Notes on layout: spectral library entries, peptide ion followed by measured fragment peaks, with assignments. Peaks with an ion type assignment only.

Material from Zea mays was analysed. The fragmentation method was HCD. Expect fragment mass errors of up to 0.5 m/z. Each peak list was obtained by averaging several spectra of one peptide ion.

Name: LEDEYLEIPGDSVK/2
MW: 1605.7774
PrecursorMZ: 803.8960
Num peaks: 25
129.27 8 y1-H2O
135.98 12 Imm-Y
147.18 7 y1
215.16 15 a2
243.14 17 b2
333.36 9 y3
358.23 15 b3
469.32 4 b4-H2O
487.25 8 b4
584.42 9 y6-H2O
602.40 100 y6
603.37 23 y6 13C
622.35 6 a5
632.39 5 b5-H2O
650.37 7 b5
715.51 22 y7
716.53 6 y7 13C
826.49 8 y8-H2O
844.54 23 y8
845.54 6 y8 13C
957.56 27 y9
958.62 11 y9 13C
1120.64 11 y10
1121.61 7 y10 13C
1364.73 8 y12
ID confidence: firm, 99%

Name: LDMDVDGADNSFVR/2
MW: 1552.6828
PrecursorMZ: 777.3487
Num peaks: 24
175.17 20 y1
201.17 22 a2
229.17 40 b2
475.33 26 b4
476.29 10 b4 13C
508.48 8 y4
546.33 8 a5
622.40 40 y5
623.47 16 y5 13C
737.47 21 y6
738.45 9 y6 13C
808.52 13 y7
809.51 7 y7 13C
865.53 85 y8
866.51 46 y8 13C
963.51 9 y9-NH3
980.53 100 y9
981.55 60 y9 13C
1079.59 35 y10
1080.61 24 y10 13C
1194.61 25 y11
1195.64 21 y11 13C
1325.72 8 y12
1326.67 7 y12 13C
ID confidence: firm, 99%

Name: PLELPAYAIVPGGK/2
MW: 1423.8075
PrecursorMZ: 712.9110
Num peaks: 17
261.20 10 y3
358.25 100 y4
359.20 16 y4 13C
457.35 21 y5
641.48 8 y7
784.53 3 b7
804.57 8 y8
805.59 3 y8 13C
827.55 2 a8
855.59 7 b8
856.62 3 b8 13C
857.60 4 y9-H2O
875.59 6 y9
972.64 63 y10
973.63 22 y10 13C
1214.75 9 y12
1215.74 4 y12 13C
ID confidence: firm, 99%

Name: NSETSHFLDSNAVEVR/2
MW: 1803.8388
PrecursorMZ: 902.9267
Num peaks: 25
175.15 35 y1
202.11 26 b2
274.26 58 y2
403.31 20 y3
628.41 20 a6
638.42 26 b6-H2O
643.83 34 y11++
656.43 30 b6
687.62 26 y6 or y12++
774.46 88 y7
802.60 22 y14++
803.53 42 b7
889.51 70 y8
890.53 25 y8 13C
893.90 29 precursor-H2O++
916.55 20 b8
1002.67 88 y9
1003.64 37 y9 13C
1031.59 18 b9
1149.66 100 y10
1150.73 45 y10 13C
1286.81 55 y11
1287.79 22 y11 13C
1373.82 30 y12
1374.77 18 y12 13C
ID confidence: firm, 99%